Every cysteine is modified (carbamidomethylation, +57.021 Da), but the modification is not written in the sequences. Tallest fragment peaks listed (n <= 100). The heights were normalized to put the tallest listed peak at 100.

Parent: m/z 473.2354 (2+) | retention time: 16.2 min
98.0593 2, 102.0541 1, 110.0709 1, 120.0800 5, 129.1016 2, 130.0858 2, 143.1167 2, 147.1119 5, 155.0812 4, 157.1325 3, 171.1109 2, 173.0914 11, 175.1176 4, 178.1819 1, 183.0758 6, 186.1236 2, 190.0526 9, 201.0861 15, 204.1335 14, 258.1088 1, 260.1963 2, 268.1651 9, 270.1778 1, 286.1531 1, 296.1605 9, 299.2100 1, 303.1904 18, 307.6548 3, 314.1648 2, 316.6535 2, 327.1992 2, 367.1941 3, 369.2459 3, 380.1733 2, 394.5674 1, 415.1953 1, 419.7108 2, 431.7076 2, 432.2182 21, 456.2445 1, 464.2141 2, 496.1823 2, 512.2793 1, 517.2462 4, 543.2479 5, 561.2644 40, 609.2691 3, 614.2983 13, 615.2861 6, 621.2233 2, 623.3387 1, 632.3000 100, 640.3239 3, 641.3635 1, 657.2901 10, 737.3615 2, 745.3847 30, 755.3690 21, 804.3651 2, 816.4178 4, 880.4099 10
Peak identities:
y1 175.12
y3 432.22
y4 561.26
y5 632.30
y5(2+) 316.65
y6 745.38
y7 816.42
b2 201.09
b3 314.16
y2-NH3 286.15
y3-NH3 415.20
y4-H2O 543.25
y5-H2O 614.30
b2-H2O 183.08
b3-H2O 296.16
b4-H2O 367.19
a1 102.05
a2 173.09
int(EQ) 258.11
First choice: EAIAEEQR
P(correct): 0.99
Runners-up: none in contention
Formula: C38H64N12O16; Theoretical neutral mass: 944.4563 Da; Precursor mass error: -0.1 ppm; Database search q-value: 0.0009; Source protein: Flotillin-1 (Flo1, O61491); Protein positions: 194-201; Species: Drosophila melanogaster

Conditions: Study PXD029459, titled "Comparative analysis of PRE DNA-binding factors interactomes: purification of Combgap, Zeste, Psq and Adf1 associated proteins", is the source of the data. Derived from Drosophila melanogaster. The sample: strain: S2 cells; material: nuclear extract; extract: immunoprecipitation eluate. The proteins were cleaved with trypsin. Acquisition was done on Orbitrap Fusion Lumos.